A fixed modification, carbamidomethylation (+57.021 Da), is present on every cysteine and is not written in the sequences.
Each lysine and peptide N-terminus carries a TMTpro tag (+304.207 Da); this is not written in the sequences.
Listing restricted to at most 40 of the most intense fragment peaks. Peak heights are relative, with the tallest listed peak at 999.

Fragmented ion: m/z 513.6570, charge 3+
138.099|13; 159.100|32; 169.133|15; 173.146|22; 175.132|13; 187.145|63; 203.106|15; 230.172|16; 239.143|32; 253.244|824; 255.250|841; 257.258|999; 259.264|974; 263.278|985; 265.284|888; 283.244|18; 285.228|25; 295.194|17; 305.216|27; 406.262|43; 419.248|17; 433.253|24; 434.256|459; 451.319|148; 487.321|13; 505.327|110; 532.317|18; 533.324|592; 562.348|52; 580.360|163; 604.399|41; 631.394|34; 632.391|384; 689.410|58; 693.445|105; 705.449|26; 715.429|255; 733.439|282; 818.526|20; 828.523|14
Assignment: EVVTLLEK
How sure: secure, 99%
PTMs: only the fixed ones
Molecular formula: C58[13C]14H125N11[15N]4O20
Calculated monoisotopic mass: 1537.9576 Da
Precursor error: -5.5 ppm
Residues the ladder does not order: none
Explained peaks:
138.099|13 <none>; 159.100|32 <none>; 169.133|15 <none>; 173.146|22 <none>; 175.132|13 <none>; 187.145|63 <none>; 203.106|15 <none>; 230.172|16 <none>; 239.143|32 <none>; 253.244|824 <none>; 255.250|841 <none>; 257.258|999 <none>; 259.264|974 <none>; 263.278|985 <none>; 265.284|888 <none>; 283.244|18 <none>; 285.228|25 <none>; 295.194|17 <none>; 305.216|27 <intact tag>; 406.262|43 <a1>; 419.248|17 <none>; 433.253|24 <none>; 434.256|459 <b1>; 451.319|148 <y1>; 487.321|13 <none>; 505.327|110 <a2>; 532.317|18 <none>; 533.324|592 <b2>; 562.348|52 <y2-18>; 580.360|163 <y2>; 604.399|41 <a3>; 631.394|34 <none>; 632.391|384 <b3>; 689.410|58 <none>; 693.445|105 <y3>; 705.449|26 <a4>; 715.429|255 <b4-18>; 733.439|282 <b4>; 818.526|20 <none>; 828.523|14 <none>

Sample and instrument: The sample is from Cricetulus griseus. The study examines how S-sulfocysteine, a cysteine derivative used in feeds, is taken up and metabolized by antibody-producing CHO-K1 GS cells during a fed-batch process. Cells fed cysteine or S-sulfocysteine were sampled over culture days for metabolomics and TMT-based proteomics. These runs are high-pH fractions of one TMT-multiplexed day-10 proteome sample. Sample conditions: run type: fraction series; strain: CHO-K1 GS; material: cells; extract: tryptic peptides, high pH reversed-phase fraction; fraction: fraction 3. The digestion used trypsin. The experiment used timsTOF Pro as its mass spectrometer.